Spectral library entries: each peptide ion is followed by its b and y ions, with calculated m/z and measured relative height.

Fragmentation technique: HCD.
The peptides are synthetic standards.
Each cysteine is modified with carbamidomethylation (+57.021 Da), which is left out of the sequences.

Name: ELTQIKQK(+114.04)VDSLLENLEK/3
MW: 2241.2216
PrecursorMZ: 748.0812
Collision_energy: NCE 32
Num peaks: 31
147.113 14 y_1
243.134 40 b_2
276.155 15 y_2
344.182 8 b_3
389.239 12 y_3
421.243 2 b_7²⁺
472.240 11 b_4
503.282 30 y_4
542.311 3 b_8²⁺
585.324 8 b_5
632.325 40 y_5
649.359 3 b_10²⁺
701.383 5 y_11²⁺
745.409 71 y_6
749.417 2 b_12²⁺
765.412 6 y_12²⁺
829.460 61 y_13²⁺
841.478 19 b_7
858.493 35 y_7
886.002 37 y_14²⁺
927.502 7 b_15²⁺
945.525 55 y_8
950.031 15 y_15²⁺
1000.555 68 y_16²⁺
1057.097 3 y_17²⁺
1060.552 100 y_9
1083.616 3 b_8
1159.620 32 y_10
1401.758 8 y_11
1529.817 6 y_12
1657.912 3 y_13

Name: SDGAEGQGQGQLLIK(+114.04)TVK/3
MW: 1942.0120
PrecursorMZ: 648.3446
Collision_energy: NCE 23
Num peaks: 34
147.113 5 y_1
203.066 29 b_2
246.181 4 y_2
260.088 24 b_3
331.125 21 b_4
347.229 10 y_3
351.729 3 y_5²⁺
408.271 7 y_6²⁺
460.167 18 b_5
464.813 6 y_7²⁺
517.189 2 b_6
528.842 1 y_8²⁺
557.353 9 y_9²⁺
589.367 25 y_4
621.382 3 y_10²⁺
645.247 8 b_7
649.893 32 y_11²⁺
702.451 38 y_5
713.922 8 y_12²⁺
742.433 100 y_13²⁺
806.954 82 y_14²⁺
815.535 36 y_6
830.328 4 b_9
842.473 17 y_15²⁺
849.426 2 b_16²⁺
870.984 89 y_16²⁺
887.349 2 b_10
898.961 1 b_17²⁺
1015.408 12 b_11
1056.678 2 y_8
1113.699 9 y_9
1128.492 9 b_12
1241.576 2 b_13
1298.779 3 y_11

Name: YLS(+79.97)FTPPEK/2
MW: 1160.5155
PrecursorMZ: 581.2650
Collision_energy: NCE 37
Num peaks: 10
147.113 9 y_1
276.155 3 y_2
277.155 8 b_2
373.208 18 y_3
444.153 2 b_3
470.261 100 y_4
571.309 10 y_5
718.377 3 y_6
885.375 5 y_7
886.375 2 b_7

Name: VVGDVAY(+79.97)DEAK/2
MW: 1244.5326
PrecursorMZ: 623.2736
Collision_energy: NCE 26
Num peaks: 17
147.113 1 y_1
199.144 33 b_2
218.150 2 y_2
256.166 4 b_3
371.193 14 b_4
438.181 3 y_7²⁺
462.219 2 y_4
470.261 4 b_5
524.205 2 y_9²⁺
541.298 1 b_6
573.739 11 y_10²⁺
705.249 10 y_5
776.286 33 y_6
875.355 16 y_7
990.382 7 y_8
1047.403 100 y_9
1146.471 5 y_10

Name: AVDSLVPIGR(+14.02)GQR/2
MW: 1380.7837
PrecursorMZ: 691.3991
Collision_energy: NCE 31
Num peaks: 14
171.113 2 b_2
175.119 3 y_1
286.140 3 b_3
373.172 9 b_4
399.241 16 y_7²⁺
448.775 2 y_8²⁺
486.256 18 b_5
505.317 2 y_9²⁺
548.833 100 y_10²⁺
585.324 6 b_6
606.346 8 y_11²⁺
797.474 20 y_7
896.542 5 y_8
1211.686 1 y_11

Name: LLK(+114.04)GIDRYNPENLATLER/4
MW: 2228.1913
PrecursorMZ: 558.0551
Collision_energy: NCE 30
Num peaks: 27
175.119 11 y_1
227.175 6 b_2
259.650 4 y_4²⁺
295.169 2 y_5²⁺
304.162 12 y_2
396.556 3 b_9³⁺
417.246 24 y_3
469.313 14 b_3
471.921 3 b_11³⁺
509.935 1 b_12³⁺
518.293 100 y_4
521.780 1 y_9²⁺
537.309 4 b_8²⁺
547.630 3 b_13³⁺
571.309 18 b_14³⁺
589.330 72 y_5
594.330 62 b_9²⁺
639.419 3 b_5
642.857 8 b_10²⁺
702.414 9 y_6
707.378 31 b_11²⁺
764.399 48 b_12²⁺
816.457 19 y_7
820.941 12 b_13²⁺
856.460 1 b_14²⁺
1073.610 3 b_8
1187.653 15 b_9

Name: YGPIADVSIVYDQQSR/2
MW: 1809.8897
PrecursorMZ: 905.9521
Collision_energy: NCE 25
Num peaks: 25
175.119 4 y_1
262.151 6 y_2
318.145 15 b_3
390.210 6 y_3
431.229 15 b_4
502.266 28 b_5
518.268 20 y_4
617.293 22 b_6
633.295 24 y_5
716.361 35 b_7
795.910 44 y_14²⁺
796.358 44 y_6
803.393 11 b_8
824.420 9 y_15²⁺
895.427 74 y_7
916.477 9 b_9
1008.511 30 y_8
1015.546 11 b_10
1095.543 100 y_9
1178.609 2 b_11
1194.611 33 y_10
1293.636 2 b_12
1309.638 61 y_11
1380.675 54 y_12
1493.759 6 y_13

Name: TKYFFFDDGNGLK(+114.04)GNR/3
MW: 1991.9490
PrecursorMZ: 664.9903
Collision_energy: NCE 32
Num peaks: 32
175.119 14 y_1
230.150 57 b_2
289.162 8 y_2
294.664 8 y_4²⁺
346.183 100 y_3
351.206 9 y_5²⁺
379.717 12 y_6²⁺
393.213 33 b_3
436.738 2 y_7²⁺
465.249 4 y_8²⁺
522.763 3 y_9²⁺
540.282 13 b_4
580.276 5 y_10²⁺
588.321 93 y_4
653.810 9 y_11²⁺
687.350 12 b_5
701.405 25 y_5
727.345 11 y_12²⁺
758.427 56 y_6
800.879 6 y_13²⁺
834.419 5 b_6
872.470 18 y_7
882.410 3 y_14²⁺
929.491 35 y_8
949.445 6 b_7
1044.518 25 y_9
1064.472 4 b_8
1121.494 2 b_9
1159.545 41 y_10
1292.558 5 b_11
1306.613 27 y_11
1453.682 11 y_12

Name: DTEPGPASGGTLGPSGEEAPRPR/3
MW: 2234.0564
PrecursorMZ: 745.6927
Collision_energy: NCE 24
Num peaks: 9
217.082 7 b_2
346.124 5 b_3
576.791 5 y_11²⁺
740.879 12 y_15²⁺
784.395 15 y_16²⁺
868.440 20 y_18²⁺
896.950 12 y_19²⁺
945.477 100 y_20²⁺
1009.998 5 y_21²⁺